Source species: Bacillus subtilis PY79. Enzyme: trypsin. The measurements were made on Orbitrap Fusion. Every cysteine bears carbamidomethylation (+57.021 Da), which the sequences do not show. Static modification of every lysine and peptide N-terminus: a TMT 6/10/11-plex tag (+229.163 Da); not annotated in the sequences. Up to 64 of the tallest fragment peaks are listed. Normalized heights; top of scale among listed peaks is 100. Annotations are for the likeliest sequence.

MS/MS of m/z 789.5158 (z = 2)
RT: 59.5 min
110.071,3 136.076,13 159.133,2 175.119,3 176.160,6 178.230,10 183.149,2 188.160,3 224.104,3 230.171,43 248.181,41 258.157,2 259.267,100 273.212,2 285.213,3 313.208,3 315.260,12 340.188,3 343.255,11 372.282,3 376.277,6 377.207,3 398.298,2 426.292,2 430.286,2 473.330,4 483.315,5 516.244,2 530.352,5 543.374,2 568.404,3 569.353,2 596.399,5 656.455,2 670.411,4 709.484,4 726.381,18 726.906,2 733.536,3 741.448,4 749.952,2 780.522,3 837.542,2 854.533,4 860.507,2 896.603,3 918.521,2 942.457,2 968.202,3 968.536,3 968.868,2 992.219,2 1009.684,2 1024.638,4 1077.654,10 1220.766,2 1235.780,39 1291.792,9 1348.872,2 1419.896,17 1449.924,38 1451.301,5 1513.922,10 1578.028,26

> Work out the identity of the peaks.
136.076: immonium Y; 230.171: cleaved tag; 315.260: a1; 343.255: b1; 376.277: y1; 569.353: b3; 733.536: y2; 896.603: y3; 1009.684: y4; 1235.780: y6; 1578.028: precursor

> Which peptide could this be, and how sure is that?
{"LPELYKK": "95%"}

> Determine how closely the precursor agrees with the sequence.
That is an error of +0.6 ppm, since the calculated m/z is 789.5153.

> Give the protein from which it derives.
Spore coat protein S (cotS, P46914), residues 337 to 343.